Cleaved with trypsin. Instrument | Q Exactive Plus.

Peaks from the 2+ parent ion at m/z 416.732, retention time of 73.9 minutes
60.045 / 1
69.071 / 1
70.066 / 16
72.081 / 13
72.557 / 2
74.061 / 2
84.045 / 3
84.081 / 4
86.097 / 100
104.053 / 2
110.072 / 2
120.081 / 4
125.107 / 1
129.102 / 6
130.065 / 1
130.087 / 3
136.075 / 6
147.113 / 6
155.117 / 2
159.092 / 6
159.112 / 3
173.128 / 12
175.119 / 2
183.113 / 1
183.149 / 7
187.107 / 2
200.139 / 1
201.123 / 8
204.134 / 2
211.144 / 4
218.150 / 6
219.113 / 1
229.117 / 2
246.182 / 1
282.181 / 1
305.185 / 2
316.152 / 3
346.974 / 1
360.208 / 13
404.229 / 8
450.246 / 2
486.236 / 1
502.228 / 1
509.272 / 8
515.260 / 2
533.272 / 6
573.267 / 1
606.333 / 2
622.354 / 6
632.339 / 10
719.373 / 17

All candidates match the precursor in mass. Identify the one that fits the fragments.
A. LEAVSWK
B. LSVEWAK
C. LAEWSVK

B
Match counts for b and y ions: 2 for A, 7 for B and 3 for C.

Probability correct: 0.99
Labelled peaks: 147.113 y1; 218.150 y2; 404.229 y3; 533.272 y4; 632.339 y5; 719.373 y6; 201.123 b2; 129.102 y1-H2O; 130.087 y1-NH3; 200.139 y2-H2O; 515.260 y4-H2O; 183.113 b2-H2O; 282.181 b3-H2O; 173.128 a2; 159.112 int(SV-CO); 187.107 int(SV); 229.117 int(VE); 316.152 int(SVE); 486.236 int(VEWA); 502.228 int(SVEW); 60.045 imm(S); 72.081 imm(V); 84.045 imm(E-H2O); 84.081 imm(K-NH3); 86.097 imm(L/I); 159.092 imm(W)